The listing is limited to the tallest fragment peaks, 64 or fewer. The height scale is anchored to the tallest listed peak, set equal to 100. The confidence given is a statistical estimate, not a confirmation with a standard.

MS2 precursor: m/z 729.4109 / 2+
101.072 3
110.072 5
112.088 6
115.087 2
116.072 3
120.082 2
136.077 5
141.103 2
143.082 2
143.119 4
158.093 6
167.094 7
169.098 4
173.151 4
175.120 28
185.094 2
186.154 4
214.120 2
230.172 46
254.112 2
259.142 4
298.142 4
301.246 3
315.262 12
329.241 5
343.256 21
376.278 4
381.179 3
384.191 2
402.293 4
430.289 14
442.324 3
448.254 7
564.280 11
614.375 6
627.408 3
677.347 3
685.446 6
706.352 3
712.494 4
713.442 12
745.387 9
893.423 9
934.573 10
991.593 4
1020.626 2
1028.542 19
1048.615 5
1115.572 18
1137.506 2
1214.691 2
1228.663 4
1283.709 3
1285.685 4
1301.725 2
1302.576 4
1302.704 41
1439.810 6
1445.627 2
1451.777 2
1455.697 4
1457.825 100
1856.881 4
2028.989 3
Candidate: [TMT6plex]-LSPSVPAETATR
Probability correct: 99%
PTMs: a TMT 6/10/11-plex tag on the N-terminus
Chemical formula: C60[13C]4H109N16[15N]O21
Precursor mass error: -1.1 ppm
Explained intensity: 61%
Bond coverage: 6 of 11
Protein: ABC transporter ATP-binding protein (H16_A0938, Q0KD37)
Location: 481-492
Observed mass: 1456.807 Da
Residues the ladder does not order: P3-S4, P6-E8, T9-T11
Peak assignments: 112.09: R-NH3 immonium, 158.09: y1-NH3, 175.12: y1, 230.17: tag ion, 259.14: y2-NH3, 298.14: int(PAE), 315.26: a1, 343.26: b1, 402.29: a2, 430.29: b2, 448.25: y4, 614.38: b4, 685.45: a5, 713.44: b5, 745.39: y7, 1028.54: y10, 1115.57: y11, 1283.71: b11, 1457.83: parent

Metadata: The sample is from Cupriavidus necator H16. Digested with trypsin. Instrument = Q Exactive. Charge deconvolution was applied to those fragments whose charge was readable.